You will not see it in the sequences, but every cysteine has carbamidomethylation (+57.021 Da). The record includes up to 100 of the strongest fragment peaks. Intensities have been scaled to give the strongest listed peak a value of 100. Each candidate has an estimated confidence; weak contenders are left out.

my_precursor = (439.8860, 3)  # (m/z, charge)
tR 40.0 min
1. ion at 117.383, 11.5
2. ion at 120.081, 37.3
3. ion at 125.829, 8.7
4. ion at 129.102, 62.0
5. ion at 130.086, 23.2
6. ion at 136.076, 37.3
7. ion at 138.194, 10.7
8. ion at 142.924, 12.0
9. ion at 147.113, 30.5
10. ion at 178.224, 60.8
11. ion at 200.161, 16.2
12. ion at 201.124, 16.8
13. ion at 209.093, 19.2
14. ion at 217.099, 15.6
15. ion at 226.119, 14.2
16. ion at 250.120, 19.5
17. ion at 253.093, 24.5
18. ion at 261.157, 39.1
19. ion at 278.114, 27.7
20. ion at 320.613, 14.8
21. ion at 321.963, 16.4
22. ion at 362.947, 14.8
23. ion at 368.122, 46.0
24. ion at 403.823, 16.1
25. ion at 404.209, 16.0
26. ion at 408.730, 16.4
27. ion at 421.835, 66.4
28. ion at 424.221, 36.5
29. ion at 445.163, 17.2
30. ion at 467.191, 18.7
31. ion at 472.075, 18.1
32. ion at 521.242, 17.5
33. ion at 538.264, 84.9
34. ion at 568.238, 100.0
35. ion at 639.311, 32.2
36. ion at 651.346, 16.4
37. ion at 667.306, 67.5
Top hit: SLHDDVLNYNK, secure, 99%
Mods: none | Molecular formula: C57H88N16O20 | Matched intensity: 63% | Order taken from the database: S1-L2, H3-D5
Peak assignments: 568.238 = b5, 538.264 = y4, 667.306 = b6, 129.102 = y1-H2O, 368.122 = int(HDD), 261.157 = y2, 136.076 = immonium Y, 424.221 = y3, 639.311 = a6, 147.113 = y1, 278.114 = int(NY), 253.093 = int(HD), 130.086 = y1-NH3, 250.120 = int(NY-CO), 467.191 = int(HDDV), 521.242 = y4-NH3, 201.124 = b2, 651.346 = y5

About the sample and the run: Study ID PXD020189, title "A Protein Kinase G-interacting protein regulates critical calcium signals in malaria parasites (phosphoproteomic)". Species of origin: Plasmodium berghei ANKA. Sample conditions: strain: ANKA. Enzyme used for proteolysis: trypsin. Data were collected on Orbitrap Fusion Lumos.